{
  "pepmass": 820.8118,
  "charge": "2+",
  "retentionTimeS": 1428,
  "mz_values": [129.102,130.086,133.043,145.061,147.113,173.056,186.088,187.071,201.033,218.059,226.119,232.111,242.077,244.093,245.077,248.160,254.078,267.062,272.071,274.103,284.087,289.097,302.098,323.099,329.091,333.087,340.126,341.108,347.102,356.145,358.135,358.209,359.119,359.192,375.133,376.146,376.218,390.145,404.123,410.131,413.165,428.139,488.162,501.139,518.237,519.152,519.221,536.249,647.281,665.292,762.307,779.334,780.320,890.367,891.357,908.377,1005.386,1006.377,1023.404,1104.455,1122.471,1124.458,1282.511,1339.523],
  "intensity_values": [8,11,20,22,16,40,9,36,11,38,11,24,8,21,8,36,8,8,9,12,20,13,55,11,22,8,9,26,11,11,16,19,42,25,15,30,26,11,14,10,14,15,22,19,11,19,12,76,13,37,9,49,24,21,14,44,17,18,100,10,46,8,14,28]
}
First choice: DGEGC(cam)VDENEC(cam)QTK (prob. 99%)
Modifications: carbamidomethylation on C5 and carbamidomethylation on C11; Calculated monoisotopic mass: 1639.6090 Da; Mass error: +0.0 ppm; From protein: Fibrillin-1 (FBN1, P35555); Order not shown by the fragments: D1-G2
Ions assigned:
1023.404  y8
536.249  y4
302.098  b3
779.334  y6
1122.471  y9
908.377  y7
359.119  b4
173.056  b2
218.059  internal-GC(cam)
665.292  y5
187.071  internal-GE
248.160  y2
1339.523  y11
376.218  y3
341.108  b4-18
359.192  y3-17
329.091  internal-EGC(cam)-18
488.162  internal-DENE
145.061  a2
244.093  internal-EN
890.367  y7-18
133.043  Imm-C(cam)
284.087  b3-18
501.139  b5-18
519.152  b5
358.209  y3-18
1006.377  y8-17
1005.386  y8-18
147.113  y1
375.133  internal-C(cam)VD
404.123  internal-NEC(cam)
891.357  y7-17
1282.511  y10
647.281  y5-18
289.097  internal-C(cam)Q
274.103  a3
519.221  y4-17
390.145  internal-C(cam)QT
130.086  y1-17
347.102  internal-EGC(cam)
518.237  y4-18
1104.455  y9-18
762.307  y6-17
129.102  y1-18
245.077  internal-DE

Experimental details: The sample was obtained from Homo sapiens. Sample details: clinical group: histologically normal; time: fetal; material: placenta; extract: basic reversed-phase peptide fractionation; method: basic reversed-phase fractionation, LTQ Orbitrap Elite; fraction: 07. How were the ions fragmented? By HCD.